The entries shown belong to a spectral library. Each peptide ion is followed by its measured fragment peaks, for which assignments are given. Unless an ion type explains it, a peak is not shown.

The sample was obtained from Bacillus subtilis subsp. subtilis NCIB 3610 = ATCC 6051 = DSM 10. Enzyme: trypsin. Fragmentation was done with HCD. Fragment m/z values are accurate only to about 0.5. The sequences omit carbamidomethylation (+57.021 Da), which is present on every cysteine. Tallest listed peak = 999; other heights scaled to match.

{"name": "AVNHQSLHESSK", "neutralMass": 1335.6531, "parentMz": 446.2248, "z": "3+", "msms": {"216.04": [99, "y2-H2O+"], "234.17": [251, "y2+"], "285.11": [95, "b3+"], "294.38": [432, "y5++"], "321.17": [398, "y3+"], "389.67": [573, "y10+++"], "394.39": [240, "y7++"], "450.09": [630, "y4+"], "451.19": [102, "y4+ M+1"], "458.37": [148, "y8++"], "509.10": [543, "b9++"], "526.90": [749, "y9++"], "550.25": [118, "b5+"], "552.36": [182, "b10++"], "583.92": [999, "y10++"], "587.14": [513, "y5+"], "588.18": [114, "y5+ M+1"], "633.56": [213, "y11++"], "637.23": [196, "b6+"], "700.23": [95, "y6+"], "750.24": [137, "b7+"], "787.25": [286, "y7+"], "915.40": [230, "y8+"], "916.41": [152, "y8+ M+1"]}}
Est. probability: 99%

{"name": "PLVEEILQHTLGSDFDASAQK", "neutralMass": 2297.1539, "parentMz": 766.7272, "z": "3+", "msms": {"211.17": [999, "b2+"], "257.17": [104, "y2-H2O+"], "275.22": [149, "y2+"], "310.21": [305, "b3+"], "346.17": [124, "y3+"], "433.21": [157, "y4+"], "439.15": [125, "b4+"], "504.24": [220, "y5+"], "505.20": [86, "y5+ M+1"], "568.29": [208, "b5+"], "580.77": [90, "b10++"], "619.25": [100, "y6+"], "749.29": [166, "y7-NH3+"], "758.06": [88, "b14-H2O++"], "866.11": [122, "y16++"], "968.39": [103, "y9+"], "969.48": [80, "y9+ M+1"], "995.20": [185, "y18++"], "1025.38": [304, "y10+"], "1101.23": [109, "y20++"], "1138.52": [188, "y11+"], "1139.45": [150, "y11+ M+1"]}}
Est. probability: 99%

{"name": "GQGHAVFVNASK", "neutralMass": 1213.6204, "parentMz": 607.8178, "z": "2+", "msms": {"216.10": [240, "y2-H2O+"], "234.16": [999, "y2+"], "305.24": [475, "y3+"], "352.16": [544, "a4+"], "380.22": [396, "b4+"], "419.16": [579, "y4+"], "420.14": [102, "y4+ M+1"], "434.17": [165, "b5-NH3+"], "451.19": [652, "b5+"], "486.86": [669, "y9++"], "515.39": [598, "y10++"], "518.21": [344, "y5+"], "522.18": [241, "a6+"], "550.23": [587, "b6+"], "599.10": [443, "p-H2O++"], "665.22": [648, "y6+"], "666.19": [140, "y6+ M+1"], "697.26": [518, "b7+"], "698.30": [123, "b7+ M+1"], "764.37": [692, "y7+"], "765.37": [177, "y7+ M+1"], "768.34": [115, "a8+"], "796.34": [494, "b8+"], "797.39": [101, "b8+ M+1"], "835.29": [869, "y8+"], "836.33": [311, "y8+ M+1"], "910.39": [209, "b9+"], "972.45": [103, "y9+"], "981.35": [195, "b10+"], "1029.57": [262, "y10+"], "1030.67": [112, "y10+ M+1"]}}
Est. probability: 99%